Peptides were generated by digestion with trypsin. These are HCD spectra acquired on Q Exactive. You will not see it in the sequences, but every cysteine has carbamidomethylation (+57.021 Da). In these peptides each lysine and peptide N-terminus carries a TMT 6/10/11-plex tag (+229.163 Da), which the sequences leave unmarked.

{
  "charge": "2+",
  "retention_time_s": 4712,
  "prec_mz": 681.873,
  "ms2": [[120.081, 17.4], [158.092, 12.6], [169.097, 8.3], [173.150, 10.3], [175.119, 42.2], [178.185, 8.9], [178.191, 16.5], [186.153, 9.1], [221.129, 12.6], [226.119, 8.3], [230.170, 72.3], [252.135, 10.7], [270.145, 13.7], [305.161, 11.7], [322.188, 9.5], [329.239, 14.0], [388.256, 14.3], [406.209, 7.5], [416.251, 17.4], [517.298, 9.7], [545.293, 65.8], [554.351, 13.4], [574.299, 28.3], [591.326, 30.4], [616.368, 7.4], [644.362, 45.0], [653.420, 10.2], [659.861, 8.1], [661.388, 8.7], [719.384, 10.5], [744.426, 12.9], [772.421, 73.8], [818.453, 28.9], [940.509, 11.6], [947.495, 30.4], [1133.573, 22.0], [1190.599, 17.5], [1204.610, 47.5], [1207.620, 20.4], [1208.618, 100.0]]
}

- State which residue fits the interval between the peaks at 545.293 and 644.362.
  Measured gap 99.069 versus residue mass 99.068: a match to valine (V).

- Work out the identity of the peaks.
  175.119: y_1, 322.188: y_2, 591.326: y_5, 719.384: y_6, 818.453: y_7, 947.495: y_8, 416.251: b_1, 545.293: b_2, 644.362: b_3, 772.421: b_4, 940.509: b_6, 158.092: y_1-NH3, 305.161: y_2-NH3, 406.209: y_3-NH3, 574.299: y_5-NH3, 388.256: a_1, 517.298: a_2, 616.368: a_3, 744.426: a_4, 169.097: internal PA, 226.119: internal QP, 252.135: internal PAT-H2O, 270.145: internal PAT, 120.081: F immonium, 230.170: cleaved tag

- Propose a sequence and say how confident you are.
  WEVQPATFR
Estimated confidence: high, 99%

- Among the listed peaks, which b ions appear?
  b1, b2, b3, b4 and b6.

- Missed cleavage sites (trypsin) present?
  The peptide contains none.

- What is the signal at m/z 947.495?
  At m/z 947.495: y_8, corresponding to the last 8 residues (EVQPATFR), charge 1+.

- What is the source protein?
  Biglycan (BGN, P21810), residues 345 to 353.